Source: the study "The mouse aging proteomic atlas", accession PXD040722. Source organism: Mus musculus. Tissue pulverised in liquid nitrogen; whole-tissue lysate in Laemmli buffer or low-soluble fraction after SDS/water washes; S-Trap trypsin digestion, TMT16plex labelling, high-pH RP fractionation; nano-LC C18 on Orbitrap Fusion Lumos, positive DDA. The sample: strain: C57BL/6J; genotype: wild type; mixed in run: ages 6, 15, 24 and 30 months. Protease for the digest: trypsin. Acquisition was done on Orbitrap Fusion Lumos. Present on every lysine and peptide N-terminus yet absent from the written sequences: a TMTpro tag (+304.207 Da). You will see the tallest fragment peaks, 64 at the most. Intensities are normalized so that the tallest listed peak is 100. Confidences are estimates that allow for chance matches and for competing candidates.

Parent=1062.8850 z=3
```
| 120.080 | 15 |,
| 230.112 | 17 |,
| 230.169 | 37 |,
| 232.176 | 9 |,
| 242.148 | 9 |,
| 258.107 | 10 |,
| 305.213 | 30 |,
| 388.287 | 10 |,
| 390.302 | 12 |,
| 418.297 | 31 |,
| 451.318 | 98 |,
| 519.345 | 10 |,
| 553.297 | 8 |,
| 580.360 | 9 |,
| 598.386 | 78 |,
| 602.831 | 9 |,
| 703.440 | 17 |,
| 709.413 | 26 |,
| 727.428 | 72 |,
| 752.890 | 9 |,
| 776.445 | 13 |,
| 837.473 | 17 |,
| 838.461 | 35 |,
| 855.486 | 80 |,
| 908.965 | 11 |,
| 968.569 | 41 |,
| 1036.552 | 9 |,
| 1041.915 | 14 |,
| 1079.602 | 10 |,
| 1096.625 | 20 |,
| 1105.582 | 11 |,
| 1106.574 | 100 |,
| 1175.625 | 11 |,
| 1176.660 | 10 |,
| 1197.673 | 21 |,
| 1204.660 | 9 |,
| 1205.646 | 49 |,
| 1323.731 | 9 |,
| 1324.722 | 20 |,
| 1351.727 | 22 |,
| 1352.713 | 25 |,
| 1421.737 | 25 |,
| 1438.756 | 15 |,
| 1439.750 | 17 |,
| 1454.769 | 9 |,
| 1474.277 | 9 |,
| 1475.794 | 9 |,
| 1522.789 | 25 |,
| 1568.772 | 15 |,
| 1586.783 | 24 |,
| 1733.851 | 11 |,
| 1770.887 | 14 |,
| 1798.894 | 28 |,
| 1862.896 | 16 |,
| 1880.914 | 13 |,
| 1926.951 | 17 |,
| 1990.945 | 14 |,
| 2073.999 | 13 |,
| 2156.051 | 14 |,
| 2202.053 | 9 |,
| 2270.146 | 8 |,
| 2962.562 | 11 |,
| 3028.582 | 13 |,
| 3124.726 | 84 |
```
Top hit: RIEGGSSNVFSM[+15.9949]FEQTQIQEFK (confidence 99%)
Formula: C128[13C]14H222N32[15N]4O44S
Error: +0.6 ppm
Share of listed intensity explained: 52%
Backbone bonds with an ion: 13 of 21
Marked peaks:
```
| 120.080 | 15 | (imm(F)),
| 230.112 | 17 | (int QT),
| 230.169 | 37 | (?),
| 232.176 | 9 | (?),
| 242.148 | 9 | (int QI),
| 258.107 | 10 | (int EQ),
| 305.213 | 30 | (whole tag),
| 388.287 | 10 | (?),
| 390.302 | 12 | (?),
| 418.297 | 31 | (?),
| 451.318 | 98 | (y1),
| 519.345 | 10 | (?),
| 553.297 | 8 | (b8^2+),
| 580.360 | 9 | (?),
| 598.386 | 78 | (y2),
| 602.831 | 9 | (b9^2+),
| 703.440 | 17 | (b3),
| 709.413 | 26 | (y3-H2O),
| 727.428 | 72 | (y3),
| 752.890 | 9 | (?),
| 776.445 | 13 | (?),
| 837.473 | 17 | (y4-H2O),
| 838.461 | 35 | (y4-NH3),
| 855.486 | 80 | (y4),
| 908.965 | 11 | (?),
| 968.569 | 41 | (y5),
| 1036.552 | 9 | (?),
| 1041.915 | 14 | (?),
| 1079.602 | 10 | (y6-NH3),
| 1096.625 | 20 | (y6),
| 1105.582 | 11 | (b8),
| 1106.574 | 100 | (?),
| 1175.625 | 11 | (?),
| 1176.660 | 10 | (a9),
| 1197.673 | 21 | (y7),
| 1204.660 | 9 | (b9),
| 1205.646 | 49 | (?),
| 1323.731 | 9 | (a10),
| 1324.722 | 20 | (?),
| 1351.727 | 22 | (b10),
| 1352.713 | 25 | (?),
| 1421.737 | 25 | (b11-NH3),
| 1438.756 | 15 | (b11),
| 1439.750 | 17 | (b11 iso1),
| 1454.769 | 9 | (y9),
| 1474.277 | 9 | (?),
| 1475.794 | 9 | (?),
| 1522.789 | 25 | (?),
| 1568.772 | 15 | (b12-NH3),
| 1586.783 | 24 | (?),
| 1733.851 | 11 | (?),
| 1770.887 | 14 | (?),
| 1798.894 | 28 | (?),
| 1862.896 | 16 | (?),
| 1880.914 | 13 | (?),
| 1926.951 | 17 | (?),
| 1990.945 | 14 | (?),
| 2073.999 | 13 | (?),
| 2156.051 | 14 | (?),
| 2202.053 | 9 | (b17-NH3),
| 2270.146 | 8 | (?),
| 2962.562 | 11 | (?),
| 3028.582 | 13 | (?),
| 3124.726 | 84 | (?)
```